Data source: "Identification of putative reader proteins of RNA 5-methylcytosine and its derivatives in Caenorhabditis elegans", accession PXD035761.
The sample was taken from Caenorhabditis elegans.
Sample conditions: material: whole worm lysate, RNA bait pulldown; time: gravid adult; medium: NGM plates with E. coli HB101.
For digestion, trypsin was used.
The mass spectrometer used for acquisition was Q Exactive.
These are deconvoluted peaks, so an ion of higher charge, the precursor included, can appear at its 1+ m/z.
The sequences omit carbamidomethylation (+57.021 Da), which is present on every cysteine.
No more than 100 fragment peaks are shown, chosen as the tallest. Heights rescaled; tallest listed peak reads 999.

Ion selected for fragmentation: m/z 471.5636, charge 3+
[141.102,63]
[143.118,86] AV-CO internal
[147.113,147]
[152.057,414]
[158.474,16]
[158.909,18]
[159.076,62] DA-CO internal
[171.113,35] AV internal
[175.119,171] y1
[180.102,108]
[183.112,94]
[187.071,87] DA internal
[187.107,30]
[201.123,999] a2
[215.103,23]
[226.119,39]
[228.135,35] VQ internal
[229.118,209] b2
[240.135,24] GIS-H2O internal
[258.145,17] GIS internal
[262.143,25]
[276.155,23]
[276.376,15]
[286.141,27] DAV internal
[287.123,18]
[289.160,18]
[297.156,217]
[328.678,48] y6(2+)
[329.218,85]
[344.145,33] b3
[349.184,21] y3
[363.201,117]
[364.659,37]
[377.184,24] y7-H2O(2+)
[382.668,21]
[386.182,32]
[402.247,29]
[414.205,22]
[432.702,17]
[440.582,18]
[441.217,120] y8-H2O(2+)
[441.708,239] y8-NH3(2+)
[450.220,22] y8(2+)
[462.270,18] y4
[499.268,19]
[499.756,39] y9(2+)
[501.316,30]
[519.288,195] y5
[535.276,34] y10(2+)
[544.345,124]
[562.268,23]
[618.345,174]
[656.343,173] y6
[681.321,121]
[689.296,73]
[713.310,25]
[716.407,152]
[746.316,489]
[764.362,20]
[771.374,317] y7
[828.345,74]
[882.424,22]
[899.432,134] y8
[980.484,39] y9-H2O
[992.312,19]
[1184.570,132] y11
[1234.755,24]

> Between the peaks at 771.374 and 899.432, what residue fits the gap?
The peaks are 128.058 apart, matching glutamine (Q) with residue mass 128.059.

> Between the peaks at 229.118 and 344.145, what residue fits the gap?
Between the peaks lies a gap of 115.027, matching aspartate (D), for which the residue mass is 115.027.

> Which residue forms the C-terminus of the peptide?
Arginine, symbol R.

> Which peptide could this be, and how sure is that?
DLDAVQN(+0.98)HGISSR
Match confidence: secure, 98%

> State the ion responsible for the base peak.
m/z 201.123 is labelled a2, which refers to the first 2 residues (DL), charge 1+, minus CO.

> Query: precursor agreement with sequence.
The mass error is -0.1 ppm, as the calculated m/z is 471.5637.

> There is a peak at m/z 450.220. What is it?
m/z 450.220, ion y8(2+), the last 8 residues (QNHGISSR), charge 2+.